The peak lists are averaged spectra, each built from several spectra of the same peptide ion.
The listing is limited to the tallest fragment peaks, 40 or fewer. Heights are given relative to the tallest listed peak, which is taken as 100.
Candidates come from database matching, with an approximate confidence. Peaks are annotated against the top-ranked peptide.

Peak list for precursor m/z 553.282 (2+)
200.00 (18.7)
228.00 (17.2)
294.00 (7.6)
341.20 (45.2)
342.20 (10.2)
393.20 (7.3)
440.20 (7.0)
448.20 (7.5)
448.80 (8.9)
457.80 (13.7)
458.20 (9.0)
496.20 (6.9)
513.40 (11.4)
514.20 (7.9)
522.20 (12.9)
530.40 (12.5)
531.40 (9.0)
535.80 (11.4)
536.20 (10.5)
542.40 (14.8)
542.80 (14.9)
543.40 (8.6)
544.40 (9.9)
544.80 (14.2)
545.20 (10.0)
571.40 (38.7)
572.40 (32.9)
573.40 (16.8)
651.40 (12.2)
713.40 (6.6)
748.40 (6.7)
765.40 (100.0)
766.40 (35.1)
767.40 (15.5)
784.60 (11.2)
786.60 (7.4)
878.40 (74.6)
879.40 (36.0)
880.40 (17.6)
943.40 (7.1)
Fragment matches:
294.00  y2 +M[Oxidation]K
393.20  y3 +V
522.20  y4 +E
651.40  y5 +E
765.40  y6 +N
878.40  y7 +I
440.20  y7++
496.20  y8++ +L
228.00  b2 +NL
341.20  b3 +I
713.40  b6 +NEE
748.40  y6-NH3
200.00  a2
544.40  precursor-H2O++
766.40  y6 iso1
879.40  y7 iso1
Interpretation: NLINEEVM[Oxidation]K
ID confidence: 99%
PTMs: oxidation on M8; Matched intensity: 56%; Bonds covered: 7 of 8

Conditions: The sample was taken from Danio rerio. Fragmentation | CID. MS2 resolution: low (0.5 m/z tolerance).